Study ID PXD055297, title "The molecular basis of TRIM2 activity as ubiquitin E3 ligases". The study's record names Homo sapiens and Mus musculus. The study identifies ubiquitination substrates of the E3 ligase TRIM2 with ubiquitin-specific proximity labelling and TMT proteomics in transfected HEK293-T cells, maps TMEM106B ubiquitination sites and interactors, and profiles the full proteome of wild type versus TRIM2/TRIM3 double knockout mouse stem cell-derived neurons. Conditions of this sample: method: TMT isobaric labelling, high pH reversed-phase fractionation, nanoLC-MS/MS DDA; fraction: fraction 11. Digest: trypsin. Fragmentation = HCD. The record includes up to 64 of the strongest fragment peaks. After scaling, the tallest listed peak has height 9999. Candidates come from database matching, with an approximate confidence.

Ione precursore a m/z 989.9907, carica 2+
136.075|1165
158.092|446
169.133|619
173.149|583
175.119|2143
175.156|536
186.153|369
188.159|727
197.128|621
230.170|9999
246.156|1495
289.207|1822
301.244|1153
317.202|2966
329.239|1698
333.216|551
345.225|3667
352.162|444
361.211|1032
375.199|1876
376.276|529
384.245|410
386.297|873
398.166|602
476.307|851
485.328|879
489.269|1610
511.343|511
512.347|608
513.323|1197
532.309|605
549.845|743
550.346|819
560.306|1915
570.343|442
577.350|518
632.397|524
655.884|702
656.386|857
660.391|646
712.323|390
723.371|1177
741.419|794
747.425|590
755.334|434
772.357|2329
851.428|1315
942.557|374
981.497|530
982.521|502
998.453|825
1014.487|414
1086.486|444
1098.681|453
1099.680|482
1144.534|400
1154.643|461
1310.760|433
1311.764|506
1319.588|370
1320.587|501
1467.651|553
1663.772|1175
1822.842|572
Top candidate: [+229.1629]-SPVFSFSPEPGAGDEAR
Chance of being right: 99%
Molecular formula: C85[13C]4H132N21[15N]O29 | Theoretical neutral mass: 1977.9635 Da | Precursor error: +1.7 ppm | Explained intensity: 45% | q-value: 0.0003 | Order not fixed by the main ion series: P2-V3, F6-S7, P8-E9, P10-D14
Peak identities:
175.119 → y1
246.156 → y2
375.199 → y3
772.357 → y8
998.453 → y10
1319.588 → y13
317.202 → b1
513.323 → b3
660.391 → b4
747.425 → b5
158.092 → y1-NH3
755.334 → y8-NH3
289.207 → a1
485.328 → a3
632.397 → a4
398.166 → internal-PGAGD
230.170 → tag ion
1320.587 → y13 isotope